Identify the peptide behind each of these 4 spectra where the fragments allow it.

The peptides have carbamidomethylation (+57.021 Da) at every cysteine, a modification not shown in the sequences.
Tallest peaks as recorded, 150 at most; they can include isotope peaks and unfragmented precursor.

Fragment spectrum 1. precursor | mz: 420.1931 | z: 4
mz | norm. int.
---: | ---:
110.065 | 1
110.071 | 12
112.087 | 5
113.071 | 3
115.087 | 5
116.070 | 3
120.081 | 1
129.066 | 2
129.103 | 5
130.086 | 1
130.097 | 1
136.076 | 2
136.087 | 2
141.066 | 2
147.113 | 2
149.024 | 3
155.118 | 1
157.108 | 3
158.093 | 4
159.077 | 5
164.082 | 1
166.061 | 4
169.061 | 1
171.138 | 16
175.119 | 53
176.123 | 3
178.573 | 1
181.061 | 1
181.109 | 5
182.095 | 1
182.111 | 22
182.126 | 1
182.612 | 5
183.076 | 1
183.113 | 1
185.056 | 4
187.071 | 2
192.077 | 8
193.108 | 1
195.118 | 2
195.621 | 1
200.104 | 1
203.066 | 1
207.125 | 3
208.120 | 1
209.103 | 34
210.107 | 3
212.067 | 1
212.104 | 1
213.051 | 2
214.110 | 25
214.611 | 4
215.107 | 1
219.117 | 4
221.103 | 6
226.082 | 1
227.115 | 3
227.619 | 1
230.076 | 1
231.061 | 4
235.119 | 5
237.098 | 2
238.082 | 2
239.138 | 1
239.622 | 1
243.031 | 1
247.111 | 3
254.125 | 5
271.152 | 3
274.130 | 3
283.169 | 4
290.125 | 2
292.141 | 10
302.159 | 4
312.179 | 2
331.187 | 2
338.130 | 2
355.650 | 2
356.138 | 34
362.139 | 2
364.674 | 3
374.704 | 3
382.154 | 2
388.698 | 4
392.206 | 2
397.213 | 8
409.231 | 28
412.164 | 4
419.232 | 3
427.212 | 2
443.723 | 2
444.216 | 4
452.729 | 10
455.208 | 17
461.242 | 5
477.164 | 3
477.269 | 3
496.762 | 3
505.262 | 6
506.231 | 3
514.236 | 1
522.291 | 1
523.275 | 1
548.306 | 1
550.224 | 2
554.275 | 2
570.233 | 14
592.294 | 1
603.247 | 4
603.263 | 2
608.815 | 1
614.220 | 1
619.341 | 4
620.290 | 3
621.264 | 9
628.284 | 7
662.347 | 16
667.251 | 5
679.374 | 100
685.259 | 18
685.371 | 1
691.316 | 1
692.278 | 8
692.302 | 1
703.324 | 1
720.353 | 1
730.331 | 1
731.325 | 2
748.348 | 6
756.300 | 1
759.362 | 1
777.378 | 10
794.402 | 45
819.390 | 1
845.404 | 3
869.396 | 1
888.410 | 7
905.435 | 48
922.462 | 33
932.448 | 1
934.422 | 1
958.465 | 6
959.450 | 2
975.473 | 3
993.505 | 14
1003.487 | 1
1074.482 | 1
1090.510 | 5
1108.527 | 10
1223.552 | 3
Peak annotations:
- y1 +R, 175.12
- y2 +H, 312.18
- y3 +P, 409.23
- y4++ +R, 283.17
- y5 +N, 679.37
- y6 +N[+0.9840], 794.40
- y7 +Q, 922.46
- y8 +A, 993.51
- y9 +D, 1108.53
- y10 +D, 1223.55
- b2 +AH, 209.10
- b3 +M[+15.9949], 356.14
- b3++, 178.57
- b4 +V, 455.21
- b5 +D, 570.23
- b6 +D, 685.26
- b7 +A, 756.30
- y1-H2O, 157.11
- y1-NH3, 158.09
- y3-NH3, 392.21
- y4-NH3, 548.31
- y5-NH3, 662.35
- y6-NH3, 777.38
- y7-NH3, 905.44
- y9-H2O, 1090.51
- b3-CH4SO, 292.14
- b3-H2O, 338.13
- b6-CH4SO, 621.26
- b6-H2O, 667.25
- b7-CH4SO, 692.30
- a2, 181.11
- a4, 427.21
- DA-CO internal, 159.08
- DA internal, 187.07
- AQ internal, 200.10
- DD-CO internal, 203.07
- PH-CO internal, 207.13
- M[+15.9949]V-CO internal, 219.12
- N[+0.9840]N internal, 230.08
- DD internal, 231.06
- PH internal, 235.12
- M[+15.9949]V internal, 247.11
- NR internal, 271.15
- M[+15.9949]VD internal, 362.14
- M[+15.9949]VDD internal, 477.16
- NRPH internal, 505.26
- QN[+0.9840]NR internal, 514.24
- Imm-H, 110.07
- Imm-R-NH3, 112.09
- y1 iso1, 176.12
- b2 iso1, 210.11
Plausible peptides:
  AHM[+15.9949]VDDAQN[+0.9840]NRPHR (0.95)
Theoretical neutral mass: 1676.7438 Da
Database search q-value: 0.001
Residues whose order the peaks leave open: A1-H2

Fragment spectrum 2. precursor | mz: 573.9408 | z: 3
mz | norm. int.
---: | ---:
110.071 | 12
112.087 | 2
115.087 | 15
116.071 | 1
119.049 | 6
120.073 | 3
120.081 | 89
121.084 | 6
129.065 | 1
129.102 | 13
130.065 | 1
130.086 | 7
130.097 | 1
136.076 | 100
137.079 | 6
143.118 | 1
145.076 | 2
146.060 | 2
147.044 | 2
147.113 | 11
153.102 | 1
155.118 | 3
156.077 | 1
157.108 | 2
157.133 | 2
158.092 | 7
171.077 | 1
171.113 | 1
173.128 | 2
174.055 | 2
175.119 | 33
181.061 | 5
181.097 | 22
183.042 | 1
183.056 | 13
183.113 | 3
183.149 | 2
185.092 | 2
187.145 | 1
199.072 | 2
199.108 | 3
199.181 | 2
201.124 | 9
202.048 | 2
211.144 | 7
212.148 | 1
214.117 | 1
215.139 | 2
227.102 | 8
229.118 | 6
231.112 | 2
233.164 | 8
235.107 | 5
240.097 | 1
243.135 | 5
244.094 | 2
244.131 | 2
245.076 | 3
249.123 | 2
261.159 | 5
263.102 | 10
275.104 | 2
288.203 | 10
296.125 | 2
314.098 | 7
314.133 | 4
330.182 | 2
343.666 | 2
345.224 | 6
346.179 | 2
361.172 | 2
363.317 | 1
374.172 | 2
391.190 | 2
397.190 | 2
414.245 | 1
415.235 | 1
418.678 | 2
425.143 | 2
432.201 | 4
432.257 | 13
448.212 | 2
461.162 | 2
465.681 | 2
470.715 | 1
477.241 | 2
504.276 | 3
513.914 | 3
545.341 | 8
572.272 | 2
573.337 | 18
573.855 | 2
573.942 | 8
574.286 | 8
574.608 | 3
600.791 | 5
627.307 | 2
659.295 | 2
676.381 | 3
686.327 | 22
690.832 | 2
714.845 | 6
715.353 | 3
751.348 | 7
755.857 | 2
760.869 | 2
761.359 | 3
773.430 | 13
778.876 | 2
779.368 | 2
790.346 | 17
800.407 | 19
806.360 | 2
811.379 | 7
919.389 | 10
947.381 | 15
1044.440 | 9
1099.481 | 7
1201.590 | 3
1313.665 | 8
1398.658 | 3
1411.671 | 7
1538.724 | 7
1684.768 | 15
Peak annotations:
- y1 +R, 175.12
- y2 +L, 288.20
- y3 +G, 345.22
- y4 +S, 432.26
- y5 +L, 545.34
- y6 +M, 676.38
- y7 +P, 773.43
- y8++ +E[+37.9469], 470.72
- y10++ +FL, 600.79
- y11 +I, 1313.67
- y12++ +D, 714.85
- y13++ +Q, 778.88
- b7, 947.38
- b8 +P, 1044.44
- y1-H2O, 157.11
- y1-NH3, 158.09
- y4-H2O, 414.25
- y6-NH3++, 330.18
- y12-NH3, 1411.67
- y13-H2O, 1538.72
- b2-NH3, 275.10
- a7, 919.39
- p+++, 573.94
- GL-CO internal, 143.12
- GL internal, 171.11
- LS-CO internal, 173.13
- LS-H2O internal, 183.11
- LS internal, 201.12
- DI internal, 229.12
- IF-CO internal, 233.16
- QD internal, 244.09
- IF internal, 261.16
- Imm-R-NH3, 112.09
- Imm-F, 120.08
- Imm-Y, 136.08
- Imm-F iso1, 121.08
- Imm-Y iso1, 137.08
- y12++ iso1, 715.35
Plausible peptides:
  YQDIFLEPMLSGLR, carrying a calcium ion in place of two protons (+37.947 Da) at an undetermined site (0.90)

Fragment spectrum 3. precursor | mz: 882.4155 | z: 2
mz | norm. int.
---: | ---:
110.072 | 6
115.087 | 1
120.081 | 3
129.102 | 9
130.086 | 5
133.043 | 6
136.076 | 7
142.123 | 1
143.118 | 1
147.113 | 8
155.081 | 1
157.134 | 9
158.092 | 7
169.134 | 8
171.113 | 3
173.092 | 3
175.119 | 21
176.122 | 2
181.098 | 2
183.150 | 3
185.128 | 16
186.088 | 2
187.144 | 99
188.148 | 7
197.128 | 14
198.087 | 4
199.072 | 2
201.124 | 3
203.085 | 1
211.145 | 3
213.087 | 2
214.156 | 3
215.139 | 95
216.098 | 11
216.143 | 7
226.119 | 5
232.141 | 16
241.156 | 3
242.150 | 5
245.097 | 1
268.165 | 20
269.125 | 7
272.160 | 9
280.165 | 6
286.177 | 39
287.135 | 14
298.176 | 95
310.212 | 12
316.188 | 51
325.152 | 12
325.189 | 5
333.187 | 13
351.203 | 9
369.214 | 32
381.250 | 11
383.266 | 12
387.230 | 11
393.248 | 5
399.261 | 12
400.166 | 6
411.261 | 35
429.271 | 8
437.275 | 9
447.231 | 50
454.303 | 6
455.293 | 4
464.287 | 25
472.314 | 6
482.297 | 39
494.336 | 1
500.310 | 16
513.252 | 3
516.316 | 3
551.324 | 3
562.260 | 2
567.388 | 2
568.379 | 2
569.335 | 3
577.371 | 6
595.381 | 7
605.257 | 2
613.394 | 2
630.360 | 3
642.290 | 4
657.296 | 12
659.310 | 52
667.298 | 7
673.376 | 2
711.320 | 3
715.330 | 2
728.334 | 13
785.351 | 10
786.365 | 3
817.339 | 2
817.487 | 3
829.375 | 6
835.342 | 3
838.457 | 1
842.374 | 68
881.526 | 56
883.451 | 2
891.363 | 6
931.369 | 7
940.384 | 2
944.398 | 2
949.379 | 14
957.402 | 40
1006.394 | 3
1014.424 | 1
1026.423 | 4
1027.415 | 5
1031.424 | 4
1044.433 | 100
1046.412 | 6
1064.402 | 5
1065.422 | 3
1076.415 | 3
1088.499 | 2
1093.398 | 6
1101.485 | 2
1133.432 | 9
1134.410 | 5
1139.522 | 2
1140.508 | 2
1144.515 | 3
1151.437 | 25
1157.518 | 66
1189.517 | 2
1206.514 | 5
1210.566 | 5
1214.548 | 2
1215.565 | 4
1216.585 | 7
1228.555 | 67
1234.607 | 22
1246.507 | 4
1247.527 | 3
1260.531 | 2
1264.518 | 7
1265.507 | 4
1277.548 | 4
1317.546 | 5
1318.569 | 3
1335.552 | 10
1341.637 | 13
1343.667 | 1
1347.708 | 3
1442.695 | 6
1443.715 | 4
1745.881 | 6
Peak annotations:
- y1 +R, 175.12
- y2 +G, 232.14
- y3 +T, 333.19
- y4 +N, 447.23
- y5 +D, 562.26
- y7 +CP[+15.9949], 835.34
- y9 +GG, 949.38
- y10 +D, 1064.40
- y11 +S, 1151.44
- y12 +L, 1264.52
- y13 +A, 1335.55
- b2 +TL, 215.14
- b3 +T, 316.19
- b4 +I, 429.27
- b5 +A, 500.31
- b6 +L, 613.39
- y1-NH3, 158.09
- y6-H2O, 657.30
- y9-H2O, 931.37
- y11-H2O, 1133.43
- y11-NH3, 1134.41
- y12-H2O, 1246.51
- y13-H2O, 1317.55
- b2-H2O, 197.13
- b3-H2O, 298.18
- b4-H2O, 411.26
- b5-H2O, 482.30
- b6-H2O, 595.38
- a2, 187.14
- a5, 472.31
- IA-CO internal, 157.13
- IA internal, 185.13
- NT-H2O internal, 198.09
- LS internal, 201.12
- NT internal, 216.10
- TIA-H2O internal, 268.17
- ALS internal, 272.16
- TIA internal, 286.18
- LTIA internal, 399.26
- Imm-C(cam), 133.04
- y1 iso1, 176.12
- a2 iso1, 188.15
- b2 iso1, 216.14
Plausible peptides:
  TLTIALSDGGCP[+15.9949]DNTGR (0.30)
  something else (0.70)

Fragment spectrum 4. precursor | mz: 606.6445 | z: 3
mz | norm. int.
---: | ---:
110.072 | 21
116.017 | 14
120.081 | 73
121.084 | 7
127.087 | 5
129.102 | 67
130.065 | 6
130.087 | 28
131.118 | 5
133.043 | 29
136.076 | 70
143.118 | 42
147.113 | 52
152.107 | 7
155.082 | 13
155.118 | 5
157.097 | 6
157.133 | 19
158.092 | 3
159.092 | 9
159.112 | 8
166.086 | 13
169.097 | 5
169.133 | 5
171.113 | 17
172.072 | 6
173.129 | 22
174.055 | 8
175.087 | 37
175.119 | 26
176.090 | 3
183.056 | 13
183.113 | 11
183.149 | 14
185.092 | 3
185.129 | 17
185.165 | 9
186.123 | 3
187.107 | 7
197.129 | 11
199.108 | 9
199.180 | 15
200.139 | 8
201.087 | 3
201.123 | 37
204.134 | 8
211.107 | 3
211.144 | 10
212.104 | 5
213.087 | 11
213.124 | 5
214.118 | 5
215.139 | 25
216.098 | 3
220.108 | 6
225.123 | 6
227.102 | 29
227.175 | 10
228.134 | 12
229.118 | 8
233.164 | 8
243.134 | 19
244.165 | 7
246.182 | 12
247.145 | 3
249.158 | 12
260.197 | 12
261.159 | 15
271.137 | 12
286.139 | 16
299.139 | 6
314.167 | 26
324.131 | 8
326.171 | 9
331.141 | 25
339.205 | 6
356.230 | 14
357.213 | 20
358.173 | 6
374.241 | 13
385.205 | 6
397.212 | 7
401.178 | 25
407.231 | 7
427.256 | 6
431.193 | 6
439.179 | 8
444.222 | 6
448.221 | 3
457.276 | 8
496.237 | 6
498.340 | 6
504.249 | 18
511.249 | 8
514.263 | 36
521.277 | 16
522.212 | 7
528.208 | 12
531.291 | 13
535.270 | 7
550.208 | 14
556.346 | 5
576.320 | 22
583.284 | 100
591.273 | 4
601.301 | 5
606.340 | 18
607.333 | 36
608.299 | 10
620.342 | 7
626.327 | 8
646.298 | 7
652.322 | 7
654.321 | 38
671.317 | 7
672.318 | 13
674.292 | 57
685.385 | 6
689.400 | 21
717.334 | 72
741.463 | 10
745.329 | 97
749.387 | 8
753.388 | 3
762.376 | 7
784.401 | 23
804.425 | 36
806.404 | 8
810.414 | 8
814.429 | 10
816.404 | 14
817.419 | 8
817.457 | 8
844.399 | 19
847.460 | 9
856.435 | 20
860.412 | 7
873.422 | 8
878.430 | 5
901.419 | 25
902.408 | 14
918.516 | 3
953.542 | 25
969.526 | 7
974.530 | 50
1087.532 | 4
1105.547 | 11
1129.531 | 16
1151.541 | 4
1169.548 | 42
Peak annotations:
- y1 +K, 147.11
- y2 +V, 246.18
- y3 +Q, 374.24
- y5 +LW[+15.9949], 689.40
- y6 +D, 804.43
- y8 +GL, 974.53
- b3 +RDE, 401.18
- b4 +L, 514.26
- b5 +C, 674.29
- b6 +A, 745.33
- b7 +V, 844.40
- b8 +G, 901.42
- b10 +LD, 1129.53
- y1-H2O, 129.10
- y1-NH3, 130.09
- y3-H2O, 356.23
- y3-NH3, 357.21
- a5, 646.30
- a6, 717.33
- a7, 816.40
- a8, 873.42
- AVG internal, 228.13
- GLD internal, 286.14
- CAV internal, 331.14
- VGLD internal, 385.21
- DLW[+15.9949] internal, 431.19
- LW[+15.9949]Q internal, 444.22
- Imm-C(cam), 133.04
- Imm-W, 159.09
Plausible peptides:
  RDELCAVGLDLW[+15.9949]QVK (0.75)
  something else (0.25)

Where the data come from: The study's record names Spodoptera frugiperda and Trichoplusia ni. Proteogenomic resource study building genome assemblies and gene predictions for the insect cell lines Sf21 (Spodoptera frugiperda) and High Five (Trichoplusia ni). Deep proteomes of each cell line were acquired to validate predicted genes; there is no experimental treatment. Digestion enzyme: trypsin. Charge deconvolution was applied to those fragments whose charge was readable.